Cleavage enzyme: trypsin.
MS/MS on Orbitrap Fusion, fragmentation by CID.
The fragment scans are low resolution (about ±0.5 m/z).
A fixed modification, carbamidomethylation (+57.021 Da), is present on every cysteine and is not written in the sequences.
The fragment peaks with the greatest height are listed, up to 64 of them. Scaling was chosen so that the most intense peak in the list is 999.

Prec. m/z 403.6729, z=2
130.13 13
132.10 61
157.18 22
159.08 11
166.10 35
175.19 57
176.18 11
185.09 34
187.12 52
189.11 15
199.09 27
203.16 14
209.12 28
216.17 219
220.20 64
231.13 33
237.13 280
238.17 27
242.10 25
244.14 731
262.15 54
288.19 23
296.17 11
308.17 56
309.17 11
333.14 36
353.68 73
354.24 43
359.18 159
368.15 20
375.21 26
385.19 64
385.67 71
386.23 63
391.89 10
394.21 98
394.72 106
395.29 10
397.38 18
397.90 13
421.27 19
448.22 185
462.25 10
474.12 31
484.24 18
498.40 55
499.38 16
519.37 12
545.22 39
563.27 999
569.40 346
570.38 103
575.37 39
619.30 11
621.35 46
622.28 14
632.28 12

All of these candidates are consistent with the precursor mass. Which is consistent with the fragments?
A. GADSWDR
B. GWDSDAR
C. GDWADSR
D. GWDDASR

D fits best.

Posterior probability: 0.99
Explained peaks: 563.27 [y5], 244.14 [b2], 216.17 [a2], 448.22 [y4], 359.18 [b3], 394.72 [precursor-H2O++], 175.19 [y1], 262.15 [y2], 333.14 [y3], 474.12 [b4], 375.21 [y6++], 157.18 [y1-H2O]